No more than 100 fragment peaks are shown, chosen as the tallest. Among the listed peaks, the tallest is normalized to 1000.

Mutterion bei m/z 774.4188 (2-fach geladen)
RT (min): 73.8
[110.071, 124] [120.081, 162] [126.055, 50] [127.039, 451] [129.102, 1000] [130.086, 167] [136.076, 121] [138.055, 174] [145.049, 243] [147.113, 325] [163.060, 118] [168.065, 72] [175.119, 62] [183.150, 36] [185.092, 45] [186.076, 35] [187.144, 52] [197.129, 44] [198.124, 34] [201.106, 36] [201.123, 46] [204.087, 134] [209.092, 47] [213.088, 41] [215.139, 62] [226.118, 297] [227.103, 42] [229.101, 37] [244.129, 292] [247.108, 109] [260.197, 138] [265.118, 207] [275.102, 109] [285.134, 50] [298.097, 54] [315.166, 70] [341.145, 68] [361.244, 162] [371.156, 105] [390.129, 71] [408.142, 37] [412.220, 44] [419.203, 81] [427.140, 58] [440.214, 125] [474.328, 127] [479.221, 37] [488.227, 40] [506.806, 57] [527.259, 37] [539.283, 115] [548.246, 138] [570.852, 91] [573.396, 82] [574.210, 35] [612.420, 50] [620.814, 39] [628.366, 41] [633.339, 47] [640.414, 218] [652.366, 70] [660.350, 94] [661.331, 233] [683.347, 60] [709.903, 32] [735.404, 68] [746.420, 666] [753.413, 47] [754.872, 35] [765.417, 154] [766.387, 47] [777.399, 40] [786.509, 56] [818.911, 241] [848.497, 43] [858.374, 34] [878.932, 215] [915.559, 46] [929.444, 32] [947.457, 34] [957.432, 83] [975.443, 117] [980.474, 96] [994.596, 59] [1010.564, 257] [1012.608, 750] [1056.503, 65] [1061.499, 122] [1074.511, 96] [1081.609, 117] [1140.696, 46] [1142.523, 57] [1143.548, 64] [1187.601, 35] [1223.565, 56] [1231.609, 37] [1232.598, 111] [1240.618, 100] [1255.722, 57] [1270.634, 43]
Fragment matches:
147.113  y(1) +K
260.197  y(2) +L
361.244  y(3) +T
474.328  y(4) +L
573.396  y(5) +V
786.509  y(7) +NV
915.559  y(8) +E
1012.608  y(9) +P
506.806  y(9)^2
1140.696  y(10) +K
570.852  y(10)^2
1255.722  y(11) +D
628.366  y(11)^2
709.903  y(12)^2 +Y
408.142  b(3) +EYD
975.443  b(8)
488.227  b(8)^2
1074.511  b(9) +V
1187.601  b(10) +L
129.102  y(1)-18
130.086  y(1)-17
994.596  y(9)-18
275.102  b(2)-18
390.129  b(3)-18
858.374  b(7)-18
957.432  b(8)-18
479.221  b(8)-18^2
1056.503  b(9)-18
1270.634  b(11)-18
265.118  a(2)
765.417  parent-18^2
341.145  internal PEN
440.214  internal PENV
539.283  internal PENVV
652.366  internal PENVVL
136.076  imm Y
Best match: EYDKPENVVLTLK
Match probability: 0.99
Chemical formula: C70H114N16O23
Mass error: -0.8 ppm
Explained intensity: 42%
Bonds covered: 11 of 12
Neutral mass: 1546.823 Da
Stretches of unproven order: N7-V8

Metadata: Organism(s): Bos taurus. Sample details: material: rod outer segment membranes. Protease for the digest: trypsin. Fragmentation by HCD; spectra measured on Orbitrap Exploris 480.